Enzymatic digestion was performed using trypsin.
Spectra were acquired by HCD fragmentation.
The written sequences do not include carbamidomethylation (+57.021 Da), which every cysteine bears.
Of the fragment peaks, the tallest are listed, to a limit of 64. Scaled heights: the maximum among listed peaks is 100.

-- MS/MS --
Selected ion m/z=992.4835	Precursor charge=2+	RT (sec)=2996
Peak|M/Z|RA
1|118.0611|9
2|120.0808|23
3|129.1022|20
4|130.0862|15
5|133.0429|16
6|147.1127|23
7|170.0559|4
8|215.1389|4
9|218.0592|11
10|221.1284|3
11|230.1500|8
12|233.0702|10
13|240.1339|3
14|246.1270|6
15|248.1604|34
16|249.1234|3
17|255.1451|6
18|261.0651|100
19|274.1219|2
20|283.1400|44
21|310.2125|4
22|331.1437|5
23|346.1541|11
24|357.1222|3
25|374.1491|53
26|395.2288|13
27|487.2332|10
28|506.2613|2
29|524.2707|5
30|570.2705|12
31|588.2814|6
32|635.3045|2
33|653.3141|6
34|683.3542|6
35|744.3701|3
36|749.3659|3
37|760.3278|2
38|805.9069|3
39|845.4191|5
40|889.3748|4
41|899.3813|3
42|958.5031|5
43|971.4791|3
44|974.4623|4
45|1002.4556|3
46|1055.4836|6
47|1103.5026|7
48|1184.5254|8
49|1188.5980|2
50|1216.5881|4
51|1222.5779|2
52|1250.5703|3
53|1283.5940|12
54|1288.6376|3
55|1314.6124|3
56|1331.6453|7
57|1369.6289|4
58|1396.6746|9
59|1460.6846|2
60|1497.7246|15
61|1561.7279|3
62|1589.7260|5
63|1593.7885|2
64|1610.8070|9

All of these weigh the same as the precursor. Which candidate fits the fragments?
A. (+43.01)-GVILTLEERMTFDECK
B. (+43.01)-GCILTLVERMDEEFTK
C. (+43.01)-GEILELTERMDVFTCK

B, i.e. (+43.01)-GCILTLVERMDEEFTK. Ion types: b and y; matched: 1 for A, 21 for B and 1 for C.

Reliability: 99%
Assigned peaks: 120.08 -> immonium F, 129.10 -> y_1-H2O, 130.09 -> y_1-NH3, 133.04 -> immonium C(cam), 147.11 -> y_1, 215.14 -> int. LT, 221.13 -> int. FT-CO, 230.15 -> y_2-H2O, 233.07 -> a_2, 246.13 -> int. CI-CO, 248.16 -> y_2, 249.12 -> int. FT, 261.07 -> b_2, 274.12 -> int. CI, 346.15 -> a_3, 374.15 -> b_3, 395.23 -> y_3, 487.23 -> b_4, 506.26 -> y_4-H2O, 524.27 -> y_4, 570.27 -> b_5-H2O, 588.28 -> b_5, 635.30 -> y_5-H2O, 653.31 -> y_5, 683.35 -> b_6-H2O, 749.37 -> y_12(2+), 805.91 -> y_13(2+), 899.38 -> y_7, 1055.48 -> y_8, 1184.53 -> y_9, 1283.59 -> y_10, 1314.61 -> b_11-NH3, 1331.65 -> b_11, 1396.67 -> y_11, 1460.68 -> b_12, 1497.72 -> y_12, 1561.73 -> a_13, 1589.73 -> b_13, 1593.79 -> y_13-NH3, 1610.81 -> y_13